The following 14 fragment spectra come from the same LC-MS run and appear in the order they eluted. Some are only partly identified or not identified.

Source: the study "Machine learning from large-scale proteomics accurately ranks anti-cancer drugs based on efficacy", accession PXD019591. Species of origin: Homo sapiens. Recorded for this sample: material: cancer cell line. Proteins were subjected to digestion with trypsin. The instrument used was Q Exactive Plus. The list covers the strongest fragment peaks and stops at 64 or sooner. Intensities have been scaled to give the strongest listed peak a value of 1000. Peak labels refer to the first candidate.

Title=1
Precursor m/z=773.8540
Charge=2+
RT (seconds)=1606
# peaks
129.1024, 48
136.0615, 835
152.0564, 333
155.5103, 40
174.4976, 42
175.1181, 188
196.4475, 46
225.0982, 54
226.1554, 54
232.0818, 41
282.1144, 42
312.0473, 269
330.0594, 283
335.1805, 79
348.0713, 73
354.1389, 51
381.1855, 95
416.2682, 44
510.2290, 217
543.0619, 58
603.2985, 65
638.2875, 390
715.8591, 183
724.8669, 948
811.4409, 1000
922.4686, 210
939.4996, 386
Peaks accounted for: a2 129.1024 | y1 175.1181 | int SH 225.0982 | int SHE 354.1389 | b4 381.1855 | b5 510.2290 | y11-H3PO4²⁺ 603.2985 | b6 638.2875 | prec-H3PO4²⁺ 724.8669 | y8-H3PO4 811.4409 | y9-H3PO4 939.4996
Sequence: VGSHEQPS(ph)GATLQR
Conf.: 0.65
Runners-up: VGSHEQPSGAT(ph)LQR (0.20)
Too few site-determining ions to place the modification firmly.
Source protein: Protein MTSS 2 (MTSS2, Q765P7)
Position in protein: 381-394
Organism: Homo sapiens

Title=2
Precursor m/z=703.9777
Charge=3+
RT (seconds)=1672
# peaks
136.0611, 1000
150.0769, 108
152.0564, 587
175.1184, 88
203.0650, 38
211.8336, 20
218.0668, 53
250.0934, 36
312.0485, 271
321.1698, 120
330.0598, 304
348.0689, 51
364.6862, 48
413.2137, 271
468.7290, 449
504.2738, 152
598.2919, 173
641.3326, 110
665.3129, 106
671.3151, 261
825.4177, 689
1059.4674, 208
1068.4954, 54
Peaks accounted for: y1 175.1184 | int SD 203.0650 | y5²⁺ 321.1698 | y6²⁺ 364.6862 | y7²⁺ 413.2137 | y8-NH3²⁺ 468.7290 | y4 504.2738 | b6-H3PO4 598.2919 | y5 641.3326 | prec-H3PO4³⁺ 671.3151 | y7 825.4177 | b11-H3PO4 1059.4674 | y9 1068.4954
Sequence: SGRES(ph)VSTASDQPSHSLER
Conf.: 0.35
Runners-up: S(ph)GRESVSTASDQPSHSLER (0.30); SGRESVS(ph)TASDQPSHSLER (0.10); SGRESVSTAS(ph)DQPSHSLER (0.05); anything else (0.20)
Too few site-determining ions to place the modification firmly.
Source protein: Partitioning defective 3 homolog (PARD3, Q8TEW0)
Position in protein: 958-976
Organism: Homo sapiens

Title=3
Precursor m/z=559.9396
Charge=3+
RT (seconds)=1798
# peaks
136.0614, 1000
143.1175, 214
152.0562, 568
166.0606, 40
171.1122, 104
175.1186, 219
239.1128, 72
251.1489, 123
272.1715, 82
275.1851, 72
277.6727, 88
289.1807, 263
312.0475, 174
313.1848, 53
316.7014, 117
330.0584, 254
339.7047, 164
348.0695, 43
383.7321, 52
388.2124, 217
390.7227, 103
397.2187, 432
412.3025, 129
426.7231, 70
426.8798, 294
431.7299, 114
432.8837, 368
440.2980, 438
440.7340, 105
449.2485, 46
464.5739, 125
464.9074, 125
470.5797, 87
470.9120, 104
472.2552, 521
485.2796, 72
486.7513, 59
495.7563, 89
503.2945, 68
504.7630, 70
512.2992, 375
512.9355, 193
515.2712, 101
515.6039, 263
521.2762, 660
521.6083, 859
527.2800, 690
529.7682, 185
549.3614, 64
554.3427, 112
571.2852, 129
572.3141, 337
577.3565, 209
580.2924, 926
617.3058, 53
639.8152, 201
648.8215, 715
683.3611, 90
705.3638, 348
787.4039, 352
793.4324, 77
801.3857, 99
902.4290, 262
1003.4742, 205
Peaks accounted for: y1 175.1186 | b5²⁺ 289.1807 | b6²⁺ 339.7047 | b7-H2O²⁺ 388.2124 | b7²⁺ 397.2187 | a4 412.3025 | b8-H2O²⁺ 431.7299 | b4 440.2980 | b8²⁺ 440.7340 | y4-H2O 485.2796 | b9-H2O²⁺ 495.7563 | y4 503.2945 | b9²⁺ 504.7630 | prec-H3PO4³⁺ 527.2800 | a5 549.3614 | y5-H3PO4 572.3141 | b5 577.3565 | y7-H3PO4 787.4039 | b7 793.4324 | y8-H3PO4 902.4290 | y9-H3PO4 1003.4742
Sequence: RGILHTDSQS(ph)QSLR
Conf.: 0.75
Runners-up: RGILHTDSQSQS(ph)LR (0.20)
Too few site-determining ions to place the modification firmly.
Source protein: Tyrosine-protein phosphatase non-receptor type 14 (PTPN14, Q15678)
Position in protein: 454-467
Organism: Homo sapiens

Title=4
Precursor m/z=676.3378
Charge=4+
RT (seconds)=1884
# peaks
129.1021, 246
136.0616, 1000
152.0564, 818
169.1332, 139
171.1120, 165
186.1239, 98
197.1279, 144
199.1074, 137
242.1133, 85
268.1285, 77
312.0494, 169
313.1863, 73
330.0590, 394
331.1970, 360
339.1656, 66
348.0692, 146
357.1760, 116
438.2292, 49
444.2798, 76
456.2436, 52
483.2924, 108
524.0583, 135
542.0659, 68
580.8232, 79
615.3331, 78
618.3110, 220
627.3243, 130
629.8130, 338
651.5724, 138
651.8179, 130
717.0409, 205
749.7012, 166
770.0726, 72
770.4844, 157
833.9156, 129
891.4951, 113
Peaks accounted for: y1-H2O 129.1021 | a2 169.1332 | b2 197.1279 | y3-H2O 313.1863 | y3 331.1970 | int PTSA 357.1760 | b5-H2O 438.2292 | y4 444.2798 | b5 456.2436 | int PSLGK 483.2924 | y11-H3PO4²⁺ 580.8232 | y11²⁺ 629.8130 | y24⁴⁺ 651.5724 | y24⁴⁺ 13C 651.8179 | y20³⁺ 749.7012 | y7 770.4844 | y15-H3PO4²⁺ 833.9156
Sequence: VPTSAPSLGKPNKS(ph)PHSS(ph)PTKLPSK
Conf.: 0.65
Runners-up: VPTSAPSLGKPNKS(ph)PHS(ph)SPTKLPSK (0.15); anything else (0.20)
Too few site-determining ions to place the modification firmly.

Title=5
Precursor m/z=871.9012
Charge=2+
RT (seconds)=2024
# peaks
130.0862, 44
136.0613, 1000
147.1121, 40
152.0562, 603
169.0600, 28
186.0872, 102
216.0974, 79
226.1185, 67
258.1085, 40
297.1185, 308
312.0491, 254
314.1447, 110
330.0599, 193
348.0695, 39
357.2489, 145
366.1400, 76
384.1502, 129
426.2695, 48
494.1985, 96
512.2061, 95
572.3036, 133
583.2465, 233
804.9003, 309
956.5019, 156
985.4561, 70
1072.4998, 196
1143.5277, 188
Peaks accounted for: y1-NH3 130.0862 | y1 147.1121 | b2-NH3 169.0600 | b2 186.0872 | b3-NH3 297.1185 | b3 314.1447 | y3 357.2489 | b4-NH3 384.1502 | y4-H3PO4 426.2695 | b5-NH3 512.2061 | b6-NH3 583.2465 | y9 985.4561 | y10 1072.4998 | y11 1143.5277
Sequence: QGQSQAASSSSVTS(ph)PIK
Conf.: 0.90
Share of listed intensity explained: 36%
Source protein: Cyclin-T2 (CCNT2, O60583)
Position in protein: 467-483
Organism: Homo sapiens

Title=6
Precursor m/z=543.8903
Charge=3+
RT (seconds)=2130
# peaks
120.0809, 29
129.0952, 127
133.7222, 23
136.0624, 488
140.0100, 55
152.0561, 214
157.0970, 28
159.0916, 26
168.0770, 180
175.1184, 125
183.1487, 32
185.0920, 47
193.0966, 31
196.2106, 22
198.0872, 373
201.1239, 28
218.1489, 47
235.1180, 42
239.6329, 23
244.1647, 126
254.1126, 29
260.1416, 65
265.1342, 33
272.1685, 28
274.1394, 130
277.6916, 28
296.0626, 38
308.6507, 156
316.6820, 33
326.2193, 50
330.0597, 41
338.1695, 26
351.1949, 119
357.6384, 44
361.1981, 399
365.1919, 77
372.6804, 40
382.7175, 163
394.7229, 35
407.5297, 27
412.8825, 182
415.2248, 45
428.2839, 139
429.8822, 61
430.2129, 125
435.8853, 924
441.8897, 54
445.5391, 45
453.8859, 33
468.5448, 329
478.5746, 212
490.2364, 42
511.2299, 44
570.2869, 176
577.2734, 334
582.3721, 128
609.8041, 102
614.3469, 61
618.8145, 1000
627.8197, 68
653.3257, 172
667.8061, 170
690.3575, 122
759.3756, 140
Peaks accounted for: W immonium 159.0916 | y1 175.1184 | b3-H3PO4 198.0872 | b3 296.0626 | b7-H3PO4²⁺ 338.1695 | y2 361.1981 | y10³⁺ 445.5391 | y3 490.2364 | prec-H3PO4³⁺ 511.2299 | y9-H3PO4²⁺ 570.2869 | y4 577.2734 | y10-H3PO4²⁺ 618.8145 | y10²⁺ 667.8061 | y5 690.3575 | y6-H3PO4 759.3756
Sequence: GAS(ph)PSRHS(ph)ISEWR
Conf.: 0.98
Share of listed intensity explained: 37%
Source protein: Membrane-associated phosphatidylinositol transfer protein 2 (PITPNM2, Q9BZ72)
Position in protein: 317-329
Organism: Homo sapiens

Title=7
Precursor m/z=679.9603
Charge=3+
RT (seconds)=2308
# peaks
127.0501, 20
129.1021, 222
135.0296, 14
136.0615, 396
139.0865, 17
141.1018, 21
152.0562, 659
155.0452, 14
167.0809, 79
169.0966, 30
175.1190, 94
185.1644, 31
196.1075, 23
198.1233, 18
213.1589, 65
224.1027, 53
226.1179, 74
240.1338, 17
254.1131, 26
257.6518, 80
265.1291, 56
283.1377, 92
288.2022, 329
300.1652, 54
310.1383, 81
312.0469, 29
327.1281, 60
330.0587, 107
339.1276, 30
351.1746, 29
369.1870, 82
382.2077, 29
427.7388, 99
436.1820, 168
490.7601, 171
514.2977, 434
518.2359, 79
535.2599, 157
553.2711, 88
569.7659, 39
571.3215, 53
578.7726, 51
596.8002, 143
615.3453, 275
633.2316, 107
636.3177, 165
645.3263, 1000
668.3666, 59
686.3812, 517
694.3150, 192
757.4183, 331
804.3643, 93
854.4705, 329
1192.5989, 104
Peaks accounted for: int PA-CO 141.1018 | b2-NH3 155.0452 | int PA 169.0966 | y1 175.1190 | int PAA 240.1338 | y4²⁺ 257.6518 | b3-NH3 283.1377 | y2 288.2022 | b3 300.1652 | int PPD 310.1383 | b4-H3PO4 369.1870 | y8²⁺ 427.7388 | y10-H3PO4²⁺ 490.7601 | y4 514.2977 | b6-H3PO4 553.2711 | y12-H3PO4²⁺ 596.8002 | y5 615.3453 | b6-H2O 633.2316 | y13-H3PO4²⁺ 645.3263 | y6-H2O 668.3666 | y6 686.3812 | y13²⁺ 694.3150 | y7 757.4183 | y8 854.4705 | y12-H3PO4 1192.5989
Sequence: GNKS(ph)PSPPDGS(ph)PAATPEIR
Conf.: 0.85
Runners-up: GNKSPS(ph)PPDGS(ph)PAATPEIR (0.15)
Too few site-determining ions to place the modification firmly.
Share of listed intensity explained: 63%
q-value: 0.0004
Source protein: Myc box-dependent-interacting protein 1 (BIN1, O00499)
Position in protein: 293-311
Organism: Homo sapiens

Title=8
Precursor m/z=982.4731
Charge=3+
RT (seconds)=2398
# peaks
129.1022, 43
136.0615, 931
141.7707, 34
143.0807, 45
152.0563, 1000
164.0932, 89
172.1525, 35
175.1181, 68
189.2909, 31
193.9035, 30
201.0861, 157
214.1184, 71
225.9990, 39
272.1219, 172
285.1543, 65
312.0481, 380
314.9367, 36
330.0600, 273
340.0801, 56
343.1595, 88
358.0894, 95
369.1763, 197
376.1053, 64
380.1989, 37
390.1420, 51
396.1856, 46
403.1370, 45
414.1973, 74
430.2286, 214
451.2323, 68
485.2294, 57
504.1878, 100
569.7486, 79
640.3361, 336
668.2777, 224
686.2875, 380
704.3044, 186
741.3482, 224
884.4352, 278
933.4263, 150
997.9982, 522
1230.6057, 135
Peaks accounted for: y1-H2O 129.1022 | b2 201.0861 | b3 272.1219 | b4 343.1595 | b5-H2O 396.1856 | b5 414.1973 | y4 430.2286 | b6 485.2294 | y21-H3PO4²⁺ 997.9982
Sequence: AEAAAAPTVAPGPAQPGHVSPTPATTS(ph)PGEK
Conf.: 0.30
Runners-up: AEAAAAPTVAPGPAQPGHVS(ph)PTPATTSPGEK (0.20); anything else (0.50)
Too few site-determining ions to place the modification firmly.

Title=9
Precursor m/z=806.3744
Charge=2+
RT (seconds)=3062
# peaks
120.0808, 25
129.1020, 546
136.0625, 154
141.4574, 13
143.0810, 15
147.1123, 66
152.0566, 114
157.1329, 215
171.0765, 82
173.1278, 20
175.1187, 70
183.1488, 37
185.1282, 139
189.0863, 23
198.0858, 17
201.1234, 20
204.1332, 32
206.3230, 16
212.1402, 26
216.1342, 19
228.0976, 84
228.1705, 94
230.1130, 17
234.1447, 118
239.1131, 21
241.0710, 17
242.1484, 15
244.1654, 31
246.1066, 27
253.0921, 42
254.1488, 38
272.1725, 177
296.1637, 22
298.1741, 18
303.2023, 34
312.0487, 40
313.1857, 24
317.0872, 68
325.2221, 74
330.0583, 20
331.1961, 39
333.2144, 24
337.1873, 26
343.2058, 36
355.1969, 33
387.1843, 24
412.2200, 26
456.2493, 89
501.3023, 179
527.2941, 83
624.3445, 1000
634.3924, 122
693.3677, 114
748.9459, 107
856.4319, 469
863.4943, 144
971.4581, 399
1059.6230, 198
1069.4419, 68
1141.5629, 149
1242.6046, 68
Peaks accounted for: a2 157.1329 | int ST-H2O 171.0765 | int LS-CO 173.1278 | y1 175.1187 | b2 185.1282 | int ST 189.0863 | int LS 201.1234 | int STG-H2O 228.0976 | a3 244.1654 | int STG 246.1066 | b3-H2O 254.1488 | y2 272.1725 | y3 343.2058 | b4-H2O 355.1969 | int TGLD 387.1843 | b5-H2O 412.2200 | y5 527.2941 | y6 624.3445 | y7-H3PO4 693.3677 | y8-H3PO4 856.4319 | y9-H3PO4 971.4581 | y9 1069.4419 | y11-H3PO4 1141.5629 | b13-H3PO4 1242.6046
Sequence: ALSTGLDYS(ph)PPSAPR
Conf.: 0.99
Share of listed intensity explained: 56%
Source protein: Ataxin-1 (ATXN1, P54253)
Position in protein: 80-94
Organism: Homo sapiens

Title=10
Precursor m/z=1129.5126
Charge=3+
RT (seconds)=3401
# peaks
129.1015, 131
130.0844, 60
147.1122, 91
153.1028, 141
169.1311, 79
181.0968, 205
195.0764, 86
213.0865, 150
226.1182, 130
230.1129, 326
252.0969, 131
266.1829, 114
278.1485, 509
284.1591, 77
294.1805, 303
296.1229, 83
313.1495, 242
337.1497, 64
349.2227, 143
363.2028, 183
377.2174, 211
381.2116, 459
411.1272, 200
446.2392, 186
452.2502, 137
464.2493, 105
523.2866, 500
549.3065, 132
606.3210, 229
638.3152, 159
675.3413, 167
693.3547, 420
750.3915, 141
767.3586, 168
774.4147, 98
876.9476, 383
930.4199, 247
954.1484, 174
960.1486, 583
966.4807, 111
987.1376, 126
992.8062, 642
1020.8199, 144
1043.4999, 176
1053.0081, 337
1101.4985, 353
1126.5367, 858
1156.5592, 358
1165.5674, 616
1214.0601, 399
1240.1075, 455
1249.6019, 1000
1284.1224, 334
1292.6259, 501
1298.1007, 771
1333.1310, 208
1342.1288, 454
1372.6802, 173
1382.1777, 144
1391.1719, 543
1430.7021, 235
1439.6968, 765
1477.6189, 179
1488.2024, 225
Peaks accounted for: y1-H2O 129.1015 | y1-NH3 130.0844 | y1 147.1122 | b2-NH3 213.0865 | int PQ 226.1182 | b2 230.1129 | int PVS 284.1591 | y2 294.1805 | b3-H3PO4 313.1495 | y3-H2O 363.2028 | y3 381.2116 | b3 411.1272 | y4 452.2502 | y5 523.2866 | int PPVSPA 549.3065 | b6-H3PO4 606.3210 | y6 638.3152 | b7-H3PO4 693.3547 | y7 767.3586 | y8 930.4199 | y27³⁺ 992.8062 | y19-H3PO4²⁺ 1053.0081 | y10 1126.5367 | y21-H3PO4²⁺ 1165.5674 | y23-H3PO4²⁺ 1249.6019 | y24²⁺ 1342.1288 | y26-H3PO4²⁺ 1391.1719 | y27-H3PO4²⁺ 1439.6968 | y13 1477.6189
Sequence: TQT(ph)PPVSPAPQPTEERLPSS(ph)PVYEDAASFK
Conf.: 0.85
Runners-up: TQT(ph)PPVSPAPQPTEERLPS(ph)SPVYEDAASFK (0.10)
Too few site-determining ions to place the modification firmly.
Share of listed intensity explained: 54%
Source protein: Src substrate cortactin (CTTN, Q14247)
Position in protein: 399-428
Organism: Homo sapiens

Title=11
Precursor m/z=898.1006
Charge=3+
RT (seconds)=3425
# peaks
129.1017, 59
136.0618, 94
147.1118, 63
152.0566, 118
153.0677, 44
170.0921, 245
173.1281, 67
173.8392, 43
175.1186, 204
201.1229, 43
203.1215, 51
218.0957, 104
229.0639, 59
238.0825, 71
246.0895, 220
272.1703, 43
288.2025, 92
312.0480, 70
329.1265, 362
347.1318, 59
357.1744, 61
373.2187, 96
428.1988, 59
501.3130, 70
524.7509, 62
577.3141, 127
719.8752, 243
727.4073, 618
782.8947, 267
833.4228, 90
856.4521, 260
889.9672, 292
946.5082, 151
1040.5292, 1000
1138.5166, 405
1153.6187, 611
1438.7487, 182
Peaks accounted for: int TV-CO 173.1281 | y1 175.1186 | int TV 201.1229 | a2 218.0957 | b2-NH3 229.0639 | b2 246.0895 | b3-H2O 329.1265 | int VEQ 357.1744 | y3 373.2187 | b4-H2O 428.1988 | y4 501.3130 | y10²⁺ 577.3141 | y13²⁺ 719.8752 | y6 727.4073 | y15-H3PO4²⁺ 782.8947 | y16-H3PO4²⁺ 833.4228 | y7 856.4521 | y17-H3PO4²⁺ 889.9672 | y18-H3PO4²⁺ 946.5082 | y10 1153.6187 | y13 1438.7487
Sequence: NMTVEQLLTGS(ph)PTSPTVEPEKPTR
Conf.: 0.95
Share of listed intensity explained: 62%
Source protein: (E3-independent) E2 ubiquitin-conjugating enzyme (UBE2O, Q9C0C9)
Position in protein: 826-849
Organism: Homo sapiens

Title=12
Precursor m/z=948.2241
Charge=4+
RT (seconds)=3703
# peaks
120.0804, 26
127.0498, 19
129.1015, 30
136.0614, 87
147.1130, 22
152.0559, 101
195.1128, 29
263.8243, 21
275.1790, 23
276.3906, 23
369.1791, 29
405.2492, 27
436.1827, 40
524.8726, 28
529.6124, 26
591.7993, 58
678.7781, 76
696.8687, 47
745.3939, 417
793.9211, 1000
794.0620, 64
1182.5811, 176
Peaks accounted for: b2-H2O 127.0498 | y1-H2O 129.1015 | y1 147.1130 | int PP 195.1128 | int LPPP 405.2492 | y3 436.1827 | y14³⁺ 529.6124 | y10²⁺ 591.7993 | y12²⁺ 696.8687 | y13²⁺ 745.3939 | y14²⁺ 793.9211 | y10 1182.5811
Sequence: GSQPPSTLAAELSTS(ph)PAVQSTLPPPLPVATQHIC(cam)EK
Conf.: 0.20
Runners-up: GS(ph)QPPSTLAAELSTSPAVQSTLPPPLPVATQHIC(cam)EK (0.15); GSQPPSTLAAELSTSPAVQS(ph)TLPPPLPVATQHIC(cam)EK (0.05); anything else (0.60)
Too few site-determining ions to place the modification firmly.

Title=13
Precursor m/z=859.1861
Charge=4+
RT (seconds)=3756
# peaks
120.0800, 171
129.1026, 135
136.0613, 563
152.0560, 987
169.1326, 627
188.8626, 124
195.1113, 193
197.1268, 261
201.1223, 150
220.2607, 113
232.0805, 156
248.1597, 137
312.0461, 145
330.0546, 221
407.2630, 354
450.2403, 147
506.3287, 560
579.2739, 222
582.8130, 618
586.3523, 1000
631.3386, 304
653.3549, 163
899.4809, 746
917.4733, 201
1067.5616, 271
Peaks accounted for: y1-H2O 129.1026 | a2 169.1326 | int PP 195.1113 | b2 197.1268 | y2 248.1597 | int PPVL 407.2630 | y8²⁺ 450.2403 | b5 506.3287 | int PPAPTD 579.2739 | y11²⁺ 582.8130 | y5 586.3523 | y12²⁺ 631.3386 | y8 899.4809 | y10 1067.5616
Sequence: VPPVLPAPLTPHGTS(ph)PVGPPT(ph)PPPAPTDPQLTK
Conf.: 0.30
Runners-up: VPPVLPAPLT(ph)PHGTS(ph)PVGPPTPPPAPTDPQLTK (0.25); VPPVLPAPLT(ph)PHGTSPVGPPT(ph)PPPAPTDPQLTK (0.15); VPPVLPAPLTPHGT(ph)S(ph)PVGPPTPPPAPTDPQLTK (0.05); anything else (0.25)
Too few site-determining ions to place the modification firmly.

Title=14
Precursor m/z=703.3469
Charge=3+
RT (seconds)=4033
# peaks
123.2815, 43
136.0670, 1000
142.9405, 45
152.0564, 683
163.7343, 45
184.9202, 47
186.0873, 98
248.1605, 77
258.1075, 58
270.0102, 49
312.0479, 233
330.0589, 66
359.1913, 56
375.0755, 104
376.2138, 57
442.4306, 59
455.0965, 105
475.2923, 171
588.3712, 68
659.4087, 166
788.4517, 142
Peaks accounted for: y2 248.1605 | y3-NH3 359.1913 | y4 475.2923 | y5 588.3712 | y6 659.4087 | y7 788.4517
Sequence: EGLGQGQS(ph)LEQLEALVQTK
Conf.: 0.90
Share of listed intensity explained: 20%
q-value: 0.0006
Source protein: Homer protein homolog 3 (HOMER3, Q9NSC5)
Position in protein: 249-267
Organism: Homo sapiens